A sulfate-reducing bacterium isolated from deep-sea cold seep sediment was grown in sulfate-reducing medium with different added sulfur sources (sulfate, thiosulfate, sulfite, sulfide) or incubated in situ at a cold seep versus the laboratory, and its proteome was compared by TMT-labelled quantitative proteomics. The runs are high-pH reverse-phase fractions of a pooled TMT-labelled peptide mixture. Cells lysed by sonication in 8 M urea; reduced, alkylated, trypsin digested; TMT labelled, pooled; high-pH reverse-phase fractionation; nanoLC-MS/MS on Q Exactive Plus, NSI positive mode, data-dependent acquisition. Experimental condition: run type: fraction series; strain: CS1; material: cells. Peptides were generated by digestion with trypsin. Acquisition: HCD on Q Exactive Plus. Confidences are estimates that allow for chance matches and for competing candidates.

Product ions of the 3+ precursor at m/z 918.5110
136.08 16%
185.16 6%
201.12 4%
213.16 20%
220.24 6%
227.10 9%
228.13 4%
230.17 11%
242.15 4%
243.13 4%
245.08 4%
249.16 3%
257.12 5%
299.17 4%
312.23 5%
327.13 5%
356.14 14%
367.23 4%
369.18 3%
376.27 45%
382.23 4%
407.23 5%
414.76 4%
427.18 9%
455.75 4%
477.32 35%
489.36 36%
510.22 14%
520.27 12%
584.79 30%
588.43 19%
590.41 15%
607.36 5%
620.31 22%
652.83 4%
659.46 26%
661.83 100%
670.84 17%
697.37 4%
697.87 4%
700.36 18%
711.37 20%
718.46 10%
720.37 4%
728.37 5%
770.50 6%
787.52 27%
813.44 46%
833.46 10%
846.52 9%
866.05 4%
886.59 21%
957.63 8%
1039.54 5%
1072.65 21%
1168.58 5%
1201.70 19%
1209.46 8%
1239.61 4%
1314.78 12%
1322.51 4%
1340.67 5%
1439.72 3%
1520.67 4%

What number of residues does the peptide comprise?
Residues: 21.

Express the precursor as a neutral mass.
The neutral mass is 2752.511 Da, from (m/z − 1.00728) × 3.

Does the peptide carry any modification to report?
Yes, the peptide has a TMT 6/10/11-plex tag on the N-terminus, deamidation on N14 and a TMT 6/10/11-plex tag on K21.

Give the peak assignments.
376.27  y1 +K[TMT6plex]
489.36  y2 +L
588.43  y3 +V
659.46  y4 +A
787.52  y5 +Q
886.59  y6 +V
957.63  y7 +A
1072.65  y8 +N[Deamidated]
1201.70  y9 +E
1314.78  y10 +I
367.23  b1 +[TMT6plex]-H
700.36  b4 +AFD
813.44  b5 +L
407.23  b5(2+)
455.75  b6(2+) +P
1039.54  b7 +E
520.27  b7(2+)
1168.58  b8 +E
584.79  b8(2+)
1239.61  b9 +A
620.31  b9(2+)
1340.67  b10 +T
670.84  b10(2+)
1439.72  b11 +V
720.37  b11(2+)
770.50  y5-NH3
661.83  b10-H2O(2+)
711.37  b11-H2O(2+)
185.16  internal VI-CO
201.12  internal TV
213.16  internal VI
227.10  internal PE
228.13  internal VQ
243.13  internal IE
245.08  internal EN[Deamidated]
299.17  internal AVQ
356.14  internal PEE
427.18  internal PEEA
230.17  intact tag

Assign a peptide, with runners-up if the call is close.
[TMT6plex]-HAFDLPEEATVIEN[Deamidated]AVQAVLK[TMT6plex]
Posterior probability: 99%

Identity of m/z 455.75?
Identity of m/z 455.75: b6(2+) - the first 6 residues (HAFDLP), charge 2+.

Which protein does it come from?
3-isopropylmalate dehydrogenase (leuB, A0A6P1ZGP7), residues 308 to 328.

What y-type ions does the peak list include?
y1, y2, y3, y4, y5, y6, y7, y8, y9 and y10.

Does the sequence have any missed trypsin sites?
No site was missed.